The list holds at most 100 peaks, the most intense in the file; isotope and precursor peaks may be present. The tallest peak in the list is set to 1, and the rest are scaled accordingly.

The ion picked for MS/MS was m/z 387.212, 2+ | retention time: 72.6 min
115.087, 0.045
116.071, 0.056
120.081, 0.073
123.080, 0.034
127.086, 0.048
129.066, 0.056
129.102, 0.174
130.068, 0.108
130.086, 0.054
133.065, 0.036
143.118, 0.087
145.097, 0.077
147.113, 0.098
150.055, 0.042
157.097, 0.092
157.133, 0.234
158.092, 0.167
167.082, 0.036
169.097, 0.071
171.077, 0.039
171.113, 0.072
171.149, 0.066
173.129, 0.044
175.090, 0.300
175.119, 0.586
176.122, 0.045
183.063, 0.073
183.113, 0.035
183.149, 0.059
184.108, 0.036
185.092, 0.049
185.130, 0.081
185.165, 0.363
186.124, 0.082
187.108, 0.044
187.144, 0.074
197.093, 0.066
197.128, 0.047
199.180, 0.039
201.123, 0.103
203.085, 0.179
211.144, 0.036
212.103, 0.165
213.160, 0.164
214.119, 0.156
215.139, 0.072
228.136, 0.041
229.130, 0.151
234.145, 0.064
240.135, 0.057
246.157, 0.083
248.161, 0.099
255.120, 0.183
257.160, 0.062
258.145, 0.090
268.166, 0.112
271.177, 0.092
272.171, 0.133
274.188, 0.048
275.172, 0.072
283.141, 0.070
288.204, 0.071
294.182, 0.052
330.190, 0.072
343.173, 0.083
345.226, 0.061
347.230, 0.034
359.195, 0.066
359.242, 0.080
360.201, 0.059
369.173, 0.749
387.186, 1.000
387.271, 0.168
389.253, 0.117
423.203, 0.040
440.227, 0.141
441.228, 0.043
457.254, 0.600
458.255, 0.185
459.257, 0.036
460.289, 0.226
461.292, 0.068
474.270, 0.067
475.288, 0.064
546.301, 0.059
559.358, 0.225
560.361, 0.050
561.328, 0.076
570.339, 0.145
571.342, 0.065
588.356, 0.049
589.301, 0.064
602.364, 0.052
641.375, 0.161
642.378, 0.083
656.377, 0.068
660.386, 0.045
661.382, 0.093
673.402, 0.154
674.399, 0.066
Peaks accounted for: 175.119 y1; 246.157 y2; 359.242 y3; 474.270 y4; 589.301 y5; 185.130 b2; 158.092 y1-NH3; 229.130 y2-NH3; 157.133 a2; 176.122 y1 M+1
Top candidate: ALDDLAR
Estimated confidence: probable, 95%
Modified residues: none
Formula: C32H56N10O12
Explained intensity: 13%
Bond coverage: 5 of 6
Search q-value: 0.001
From protein: tRNA N6-adenosine threonylcarbamoyltransferase (tsaD, P9WHT7)
Protein positions: 185-191
Species: Mycobacterium tuberculosis
Residues whose order the peaks leave open: A1-L2
Probably co-isolated: VNVATLR (2+, m/z 386.74): 214.119 b2; 288.204 y2; 389.253 y3; 460.289 y4; 559.358 y5; 673.402 y6

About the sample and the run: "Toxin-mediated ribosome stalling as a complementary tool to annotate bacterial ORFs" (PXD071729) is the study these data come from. Biological source: Mycobacterium tuberculosis H37Rv. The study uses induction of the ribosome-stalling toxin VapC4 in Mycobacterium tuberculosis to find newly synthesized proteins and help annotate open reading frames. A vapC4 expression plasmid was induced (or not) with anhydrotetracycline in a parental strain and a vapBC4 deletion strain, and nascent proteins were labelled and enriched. Protease: trypsin. Spectra from Orbitrap Eclipse.